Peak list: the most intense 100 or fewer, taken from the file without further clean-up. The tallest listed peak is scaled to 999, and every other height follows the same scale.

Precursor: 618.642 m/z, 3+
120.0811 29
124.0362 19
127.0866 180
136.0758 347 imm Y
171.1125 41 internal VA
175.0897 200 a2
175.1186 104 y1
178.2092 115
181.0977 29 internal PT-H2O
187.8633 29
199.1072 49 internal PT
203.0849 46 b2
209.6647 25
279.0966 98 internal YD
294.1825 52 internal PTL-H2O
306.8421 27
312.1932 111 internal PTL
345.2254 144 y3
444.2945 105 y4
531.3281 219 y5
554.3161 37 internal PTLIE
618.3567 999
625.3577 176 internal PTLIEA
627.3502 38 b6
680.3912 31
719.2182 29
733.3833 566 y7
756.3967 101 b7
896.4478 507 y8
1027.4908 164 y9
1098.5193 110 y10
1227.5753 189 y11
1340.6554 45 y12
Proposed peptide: AMPTLIEAMYDSSVAVR
Assignment confidence: firm, 99%
Mods: none
Chemical formula: C80H132N20O26S2
Theoretical neutral mass: 1852.9063 Da
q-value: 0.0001

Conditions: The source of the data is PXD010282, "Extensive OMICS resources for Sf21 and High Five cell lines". Organisms in this study: Spodoptera frugiperda and Trichoplusia ni. Conditions of this sample: strain: High Five; material: cells; extract: tryptic peptides, high pH reversed-phase prefractionated; method: MaxQuant Andromeda peak list, HCD FTMS. Enzyme used for proteolysis: trypsin. The peak lists were processed by MaxQuant, which moves fragments of known charge to their 1+ m/z.